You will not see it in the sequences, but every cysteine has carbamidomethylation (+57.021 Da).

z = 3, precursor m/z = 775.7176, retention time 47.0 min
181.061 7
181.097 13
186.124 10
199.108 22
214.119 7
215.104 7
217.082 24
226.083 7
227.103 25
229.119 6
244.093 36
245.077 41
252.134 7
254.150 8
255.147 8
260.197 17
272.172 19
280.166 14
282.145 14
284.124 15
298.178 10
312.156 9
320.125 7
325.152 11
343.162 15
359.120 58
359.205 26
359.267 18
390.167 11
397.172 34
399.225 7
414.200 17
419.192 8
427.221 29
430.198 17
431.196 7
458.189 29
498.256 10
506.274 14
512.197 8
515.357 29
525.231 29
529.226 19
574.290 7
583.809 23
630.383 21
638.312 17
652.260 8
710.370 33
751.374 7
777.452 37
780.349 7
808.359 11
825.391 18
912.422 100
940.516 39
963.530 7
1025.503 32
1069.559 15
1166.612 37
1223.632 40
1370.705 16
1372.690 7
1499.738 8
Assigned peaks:
m/z 217.082: a_2
m/z 245.077: b_2
m/z 260.197: y_2
m/z 280.166: internal-PTV-18
m/z 284.124: internal-GPE
m/z 298.178: internal-PTV
m/z 320.125: internal-FDG
m/z 325.152: internal-ENV-18
m/z 343.162: internal-ENV
m/z 359.120: b_3
m/z 359.267: y_3
m/z 390.167: internal-PEY
m/z 414.200: internal-ENVA
m/z 419.192: internal-FDGV
m/z 427.221: internal-PTVE
m/z 431.196: internal-EFGP
m/z 458.189: b_4
m/z 512.197: b_5-17
m/z 515.357: y_5
m/z 529.226: b_5
m/z 574.290: internal-PTVEF
m/z 583.809: y_10(2+)
m/z 630.383: y_6
m/z 652.260: internal-PEYFD
m/z 777.452: y_7
m/z 940.516: y_8
m/z 1069.559: y_9
m/z 1166.612: y_10
m/z 1223.632: y_11
m/z 1370.705: y_12
m/z 1499.738: y_13
Candidates:
#1 DENVAPTVEFGPEYFDGVVIK	0.99
Modified residues: none | Elemental formula: C107H157N23O35 | Theoretical neutral mass: 2324.1212 Da | Bonds covered: 15 of 20 | Stretches of unproven order: D1-E2, P6-V8, G17-V18, I20-K21

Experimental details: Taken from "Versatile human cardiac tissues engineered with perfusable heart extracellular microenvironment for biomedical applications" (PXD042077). The sample was obtained from Sus scrofa domesticus. Protease for the digest: trypsin. Run on Q Exactive HF, fragmented with HCD.